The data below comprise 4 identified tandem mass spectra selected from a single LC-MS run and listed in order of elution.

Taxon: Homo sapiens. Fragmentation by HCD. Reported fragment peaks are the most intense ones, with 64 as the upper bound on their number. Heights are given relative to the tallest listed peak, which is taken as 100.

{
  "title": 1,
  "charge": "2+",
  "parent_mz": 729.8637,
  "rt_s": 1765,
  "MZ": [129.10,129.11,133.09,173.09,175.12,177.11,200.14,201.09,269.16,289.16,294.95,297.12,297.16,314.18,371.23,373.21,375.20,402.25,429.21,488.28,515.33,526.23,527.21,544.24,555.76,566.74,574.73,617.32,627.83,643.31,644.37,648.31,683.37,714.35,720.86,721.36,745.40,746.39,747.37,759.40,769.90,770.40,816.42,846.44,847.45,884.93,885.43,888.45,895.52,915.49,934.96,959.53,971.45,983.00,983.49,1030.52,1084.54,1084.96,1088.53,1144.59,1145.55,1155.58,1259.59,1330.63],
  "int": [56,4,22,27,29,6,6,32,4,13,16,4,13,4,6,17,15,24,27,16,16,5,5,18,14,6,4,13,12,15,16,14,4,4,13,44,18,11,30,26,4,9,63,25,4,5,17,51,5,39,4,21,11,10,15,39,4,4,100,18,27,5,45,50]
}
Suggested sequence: KANDDVAQEIAER (confidence 0.99)
Molecular formula: C59H99N19O24 | Backbone bonds with an ion: 12 of 12 | Taxon: Homo sapiens | Observed mass: 1457.713 Da | Order not fixed by the main ion series: none
Matched peaks:
ion	m/z
y1	175.12
y3	375.20
y4	488.28
y5	617.32
y6	745.40
y7	816.42
y8	915.49
y9	1030.52
y10	1145.55
y11	1259.59
y12	1330.63
b2	200.14
b3	314.18
b4	429.21
b5	544.24
b6	643.31
b7	714.35
b9	971.45
b10	1084.54
b11	1155.58
b3-NH3	297.16
b5-H2O	526.23
b5-NH3	527.21
precursor-H2O^2+	720.86
precursor-NH3^2+	721.36
AE-CO internal	173.09
AE internal	201.09

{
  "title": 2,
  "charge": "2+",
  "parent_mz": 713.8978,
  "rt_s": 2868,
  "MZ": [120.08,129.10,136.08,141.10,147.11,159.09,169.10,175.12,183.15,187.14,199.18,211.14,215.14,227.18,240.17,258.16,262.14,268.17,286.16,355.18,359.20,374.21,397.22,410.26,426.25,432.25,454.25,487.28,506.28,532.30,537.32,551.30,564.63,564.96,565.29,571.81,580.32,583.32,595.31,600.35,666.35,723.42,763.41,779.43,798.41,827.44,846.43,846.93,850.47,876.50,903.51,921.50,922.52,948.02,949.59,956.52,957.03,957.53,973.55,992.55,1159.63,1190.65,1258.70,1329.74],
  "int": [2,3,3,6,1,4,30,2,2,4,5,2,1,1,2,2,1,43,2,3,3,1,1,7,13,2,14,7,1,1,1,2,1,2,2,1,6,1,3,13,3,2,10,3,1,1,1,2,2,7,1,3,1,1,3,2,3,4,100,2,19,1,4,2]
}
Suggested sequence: PAVWPIYPTGLGR (confidence 0.99)
Molecular formula: C69H103N17O16 | Backbone bonds with an ion: 8 of 12 | Taxon: Homo sapiens | Observed mass: 1425.781 Da | Order not fixed by the main ion series: P8-G12
Matched peaks:
ion	m/z
y1	175.12
y6	600.35
y7	763.41
y8	876.50
y9	973.55
y9^2+	487.28
y10	1159.63
y10^2+	580.32
y11	1258.70
y12	1329.74
b2	169.10
b3	268.17
b4	454.25
b5	551.30
b7	827.44
y6-NH3	583.32
y9-NH3	956.52
y10-NH3^2+	571.81
a2	141.10
a3	240.17
a4	426.25
PI-CO internal	183.15
PI internal	211.14
VW-CO internal	258.16
VW internal	286.16
PIY internal	374.21
WPI internal	397.22
imm Y	136.08
imm W	159.09

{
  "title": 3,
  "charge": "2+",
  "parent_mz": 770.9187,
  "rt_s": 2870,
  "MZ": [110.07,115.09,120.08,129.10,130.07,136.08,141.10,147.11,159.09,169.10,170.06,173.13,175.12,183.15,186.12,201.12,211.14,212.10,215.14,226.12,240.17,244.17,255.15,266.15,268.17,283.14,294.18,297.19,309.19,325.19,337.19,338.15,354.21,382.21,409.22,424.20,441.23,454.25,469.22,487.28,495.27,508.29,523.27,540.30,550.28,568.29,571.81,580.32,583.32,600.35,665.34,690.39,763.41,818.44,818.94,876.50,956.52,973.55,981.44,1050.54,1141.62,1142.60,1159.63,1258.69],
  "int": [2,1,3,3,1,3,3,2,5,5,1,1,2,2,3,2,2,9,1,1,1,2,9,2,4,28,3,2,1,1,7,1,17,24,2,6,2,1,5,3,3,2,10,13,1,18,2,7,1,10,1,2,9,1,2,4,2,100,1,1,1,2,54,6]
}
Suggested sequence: GGPAVWPIYPTGLGR (confidence 0.99)
Molecular formula: C73H109N19O18 | Backbone bonds with an ion: 8 of 14 | Taxon: Homo sapiens | Observed mass: 1539.823 Da | Order not fixed by the main ion series: G1-P3, P10-G14
Matched peaks:
ion	m/z
y1	175.12
y6	600.35
y7	763.41
y8	876.50
y9	973.55
y9^2+	487.28
y10	1159.63
y10^2+	580.32
y11	1258.69
b3	212.10
b4	283.14
b5	382.21
b6	568.29
b7	665.34
y6-NH3	583.32
y9-NH3	956.52
y10-H2O	1141.62
y10-NH3	1142.60
y10-NH3^2+	571.81
b6-H2O	550.28
a4	255.15
a5	354.21
a6	540.30
PA-CO internal	141.10
PA internal	169.10
PI-CO internal	183.15
PI internal	211.14
GPA internal	226.12
PAV internal	268.17
GPAV internal	325.19
PAVW internal	454.25
imm Y	136.08
imm W	159.09

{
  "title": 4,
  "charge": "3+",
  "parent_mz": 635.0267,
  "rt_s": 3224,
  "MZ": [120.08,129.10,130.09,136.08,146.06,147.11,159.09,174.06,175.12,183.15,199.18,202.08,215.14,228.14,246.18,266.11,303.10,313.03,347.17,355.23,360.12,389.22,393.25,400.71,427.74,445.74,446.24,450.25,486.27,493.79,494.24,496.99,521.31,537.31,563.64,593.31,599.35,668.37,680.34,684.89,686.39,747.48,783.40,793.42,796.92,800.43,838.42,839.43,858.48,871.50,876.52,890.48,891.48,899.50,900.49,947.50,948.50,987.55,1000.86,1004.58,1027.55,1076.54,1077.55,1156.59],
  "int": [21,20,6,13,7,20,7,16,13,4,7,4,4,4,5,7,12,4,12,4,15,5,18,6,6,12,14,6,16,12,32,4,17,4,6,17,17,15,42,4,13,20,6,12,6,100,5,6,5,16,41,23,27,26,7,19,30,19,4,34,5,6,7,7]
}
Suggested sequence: [+42.0106]-VKTDLSNVQELLQFVK (confidence 0.99)
Molecular formula: C86H143N21O27 | Backbone bonds with an ion: 8 of 15 | Taxon: Homo sapiens | Observed mass: 1902.058 Da | Order not fixed by the main ion series: V1-N7
Matched peaks:
ion	m/z
y1	147.11
y2	246.18
y3	393.25
y4	521.31
y6	747.48
y7	876.52
y8	1004.58
b7	800.43
b7^2+	400.71
b8	899.50
b8^2+	450.25
b9	1027.55
b10	1156.59
y1-H2O	129.10
y1-NH3	130.09
y8-NH3	987.55
y8-H2O^2+	493.79
b7-NH3	783.40
SN internal	202.08
VQ internal	228.14
LLQ internal	355.23
LQF internal	389.22
imm F	120.08